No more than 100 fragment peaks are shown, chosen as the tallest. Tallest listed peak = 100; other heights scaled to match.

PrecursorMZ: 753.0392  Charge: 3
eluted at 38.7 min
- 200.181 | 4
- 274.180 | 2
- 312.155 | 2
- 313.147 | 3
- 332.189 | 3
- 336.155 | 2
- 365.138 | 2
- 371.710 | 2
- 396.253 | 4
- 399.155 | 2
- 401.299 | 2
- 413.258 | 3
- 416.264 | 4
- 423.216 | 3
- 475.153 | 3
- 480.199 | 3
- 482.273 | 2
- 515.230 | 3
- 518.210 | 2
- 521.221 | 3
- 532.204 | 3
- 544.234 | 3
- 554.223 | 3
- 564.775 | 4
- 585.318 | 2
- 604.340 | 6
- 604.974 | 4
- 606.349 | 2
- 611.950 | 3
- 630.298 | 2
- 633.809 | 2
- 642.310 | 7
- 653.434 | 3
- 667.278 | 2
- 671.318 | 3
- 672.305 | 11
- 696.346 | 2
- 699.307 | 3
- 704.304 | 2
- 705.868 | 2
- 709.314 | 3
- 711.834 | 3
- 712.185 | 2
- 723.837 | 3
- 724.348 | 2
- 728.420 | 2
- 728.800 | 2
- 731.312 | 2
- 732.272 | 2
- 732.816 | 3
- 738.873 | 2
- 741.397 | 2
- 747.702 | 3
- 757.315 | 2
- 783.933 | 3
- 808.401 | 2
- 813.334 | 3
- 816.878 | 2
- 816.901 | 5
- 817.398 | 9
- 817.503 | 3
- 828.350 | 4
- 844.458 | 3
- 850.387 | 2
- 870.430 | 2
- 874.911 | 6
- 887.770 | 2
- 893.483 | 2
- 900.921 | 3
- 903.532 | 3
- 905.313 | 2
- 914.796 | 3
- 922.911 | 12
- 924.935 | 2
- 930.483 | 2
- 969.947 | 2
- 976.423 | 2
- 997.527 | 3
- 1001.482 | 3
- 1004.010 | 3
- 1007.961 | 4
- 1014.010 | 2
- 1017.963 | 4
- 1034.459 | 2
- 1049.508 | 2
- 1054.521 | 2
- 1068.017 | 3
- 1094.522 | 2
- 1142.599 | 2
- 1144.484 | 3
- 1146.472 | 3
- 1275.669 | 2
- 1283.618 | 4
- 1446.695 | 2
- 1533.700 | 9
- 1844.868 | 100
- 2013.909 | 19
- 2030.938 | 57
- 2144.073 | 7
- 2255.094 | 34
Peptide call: LLWPDVSYHEFEHGGTTLR
Estimated probability: 99%
Chemical formula: C104H149N27O30
Intensity explained: 48%
Bonds covered: 9 of 18
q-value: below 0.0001
Source protein: Cytosolic protein (CCNA_01219, A0A0H3C6T2)
Location: 73-91
Order not fixed by the main ion series: P4-D5, H9-F11, G14-R19
Marked peaks:
  604.340 y6
  741.397 y7
  870.430 y8
  1283.618 y11
  642.310 y11^2
  1446.695 y12
  723.837 y12^2
  1533.700 y13
  816.901 y14^2
  1844.868 y16
  2030.938 y17
  413.258 b3
  564.775 y10-H2O^2
  633.809 y11-NH3^2
  2013.909 y17-NH3
  312.155 internal PDV
  699.307 internal PDVSYH
  817.398 y14^2+i

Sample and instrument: Species sampled: Caulobacter vibrioides NA1000. Recorded for this sample: strain: NA1000; material: whole cells. Digestion of the proteins employed trypsin. Instrument | timsTOF Pro.